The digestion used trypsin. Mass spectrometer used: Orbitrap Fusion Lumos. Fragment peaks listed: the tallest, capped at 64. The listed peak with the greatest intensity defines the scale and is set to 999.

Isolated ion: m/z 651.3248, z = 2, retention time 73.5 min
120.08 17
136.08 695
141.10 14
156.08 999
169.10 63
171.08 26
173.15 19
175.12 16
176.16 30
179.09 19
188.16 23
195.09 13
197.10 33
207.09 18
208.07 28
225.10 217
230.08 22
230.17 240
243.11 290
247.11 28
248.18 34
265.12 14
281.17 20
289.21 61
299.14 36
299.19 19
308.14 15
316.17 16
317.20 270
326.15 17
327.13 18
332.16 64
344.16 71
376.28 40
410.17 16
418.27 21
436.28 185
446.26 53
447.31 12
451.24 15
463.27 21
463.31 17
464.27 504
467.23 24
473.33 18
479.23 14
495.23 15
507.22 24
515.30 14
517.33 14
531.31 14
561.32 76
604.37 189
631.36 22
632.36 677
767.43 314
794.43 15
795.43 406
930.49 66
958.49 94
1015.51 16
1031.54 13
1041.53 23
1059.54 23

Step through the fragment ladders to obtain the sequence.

A precursor at m/z 651.3248 with charge 2+ means a neutral mass of 1300.635 Da.

The y series is read from the C-terminus and starts from water plus a proton (19.018):
y1 156.08: +137.06 = H
y2 243.11: +87.03 = S
y3 344.16: +101.05 = T
y4 507.22: +163.06 = Y
Last y ion to MH+: 794.42 = a gap (residues unknown)

b ladder from the N-terminus, baseline proton = 1.007:
b1 317.20: +316.19 = S with the terminal +229.16
b2 464.27: +147.07 = F
b3 561.32: +97.05 = P
b4 632.36: +71.04 = A
b5 795.43: +163.07 = Y
b6 958.49: +163.06 = Y
b7 1059.54: +101.05 = T
From: last b ion; to: whole peptide (MH+ - H2O); difference: 224.09 = a gap that fits H + S (order open)

Assigned peptide (+229.16)-SFPAYYTSH, theoretical mass 1300.629 Da.

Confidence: 0.99
Fragment annotation:
  156.08 y1+
  243.11 y2+
  344.16 y3+
  507.22 y4+
  317.20 b1+
  464.27 b2+
  561.32 b3+
  632.36 b4+
  795.43 b5+
  958.49 b6+
  1059.54 b7+
  225.10 y2-H2O+
  326.15 y3-H2O+
  446.26 b2-H2O+
  1041.53 b7-H2O+
  289.21 a1+
  436.28 a2+
  604.37 a4+
  767.43 a5+
  930.49 a6+
  1031.54 a7+
  141.10 internal PA-CO
  169.10 internal PA
  247.11 internal YT-H2O
  265.12 internal YT
  299.14 internal YY-CO
  316.17 internal FPA
  327.13 internal YY
  332.16 internal PAY
  479.23 internal FPAY
  495.23 internal PAYY
  120.08 Imm-F
  136.08 Imm-Y
  230.17 cleaved tag